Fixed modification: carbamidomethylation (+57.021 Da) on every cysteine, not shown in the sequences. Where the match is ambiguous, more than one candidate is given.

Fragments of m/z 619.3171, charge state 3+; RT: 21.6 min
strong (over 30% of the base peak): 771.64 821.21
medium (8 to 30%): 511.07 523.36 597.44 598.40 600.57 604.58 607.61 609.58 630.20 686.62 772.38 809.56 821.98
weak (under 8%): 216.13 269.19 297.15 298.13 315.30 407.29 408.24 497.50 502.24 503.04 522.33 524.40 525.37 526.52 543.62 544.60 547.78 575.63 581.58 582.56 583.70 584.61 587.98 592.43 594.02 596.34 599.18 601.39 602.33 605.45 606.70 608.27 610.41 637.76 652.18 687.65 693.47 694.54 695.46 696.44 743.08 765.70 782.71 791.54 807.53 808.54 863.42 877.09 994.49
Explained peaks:
y10(2+) 630.20
y11(2+) +L 686.62
y12(2+) +L 743.08
y13(2+) +G 771.64
y14(2+) +V 821.21
b2 +NT 216.13
b3 +V 315.30
b6 +GLL 598.40
b14(2+) 791.54
b3-H2O 297.15
Top hit: NTVGLLPAHM[Oxidation]WETDKK - 98%
PTMs: oxidation on M10 | Chemical formula: C82H130N22O25S | Explained intensity: 43% | Bonds covered: 6 of 15 | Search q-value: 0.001 | Protein match: Uncharacterized protein (30M24.380, Q586P5) | Location: 1140-1155 | Species: Trypanosoma brucei | Order not fixed by the main ion series: N1-T2, P7-D14

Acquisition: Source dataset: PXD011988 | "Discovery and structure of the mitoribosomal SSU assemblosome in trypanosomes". Sample origin: Trypanosoma brucei brucei TREU927. The sample: strain: TREU927; material: affinity-purified mitoribosomal small subunit assembly intermediate. Protease used: trypsin. Data were collected on LTQ Orbitrap Elite. The fragment scans are low resolution (about ±0.5 m/z).